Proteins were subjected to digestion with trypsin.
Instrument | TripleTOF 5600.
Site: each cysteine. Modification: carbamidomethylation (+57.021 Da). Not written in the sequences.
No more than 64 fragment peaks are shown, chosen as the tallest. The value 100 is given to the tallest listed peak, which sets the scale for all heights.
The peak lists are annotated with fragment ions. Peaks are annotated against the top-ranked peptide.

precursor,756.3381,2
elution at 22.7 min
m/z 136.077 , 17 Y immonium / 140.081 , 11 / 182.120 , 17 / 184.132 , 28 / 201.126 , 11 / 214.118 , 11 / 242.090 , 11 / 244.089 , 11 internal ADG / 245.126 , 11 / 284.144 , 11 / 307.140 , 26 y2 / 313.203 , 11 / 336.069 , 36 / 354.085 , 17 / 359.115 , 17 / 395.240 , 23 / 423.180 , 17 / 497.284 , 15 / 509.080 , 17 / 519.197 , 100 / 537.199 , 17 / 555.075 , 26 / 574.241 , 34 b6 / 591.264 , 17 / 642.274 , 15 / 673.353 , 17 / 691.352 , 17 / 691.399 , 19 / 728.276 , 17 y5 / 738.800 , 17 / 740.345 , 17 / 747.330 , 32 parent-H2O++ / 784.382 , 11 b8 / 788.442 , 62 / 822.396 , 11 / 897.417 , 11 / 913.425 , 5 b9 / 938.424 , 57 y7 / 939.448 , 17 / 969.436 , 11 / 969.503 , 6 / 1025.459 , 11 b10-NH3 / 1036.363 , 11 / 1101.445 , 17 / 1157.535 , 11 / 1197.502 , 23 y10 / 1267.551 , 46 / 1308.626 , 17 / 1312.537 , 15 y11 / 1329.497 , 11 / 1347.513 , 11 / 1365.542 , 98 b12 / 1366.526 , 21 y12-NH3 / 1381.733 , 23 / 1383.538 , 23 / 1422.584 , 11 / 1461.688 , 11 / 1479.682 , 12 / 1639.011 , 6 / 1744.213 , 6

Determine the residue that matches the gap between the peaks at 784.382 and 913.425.
Delta = 129.043; match: glutamate (E) (residue mass 129.043).

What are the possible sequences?
KADGSDPLEEYCK (99%)

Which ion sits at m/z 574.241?
You are looking at b6 at m/z 574.241, which corresponds to the first 6 residues (KADGSD), charge 1+.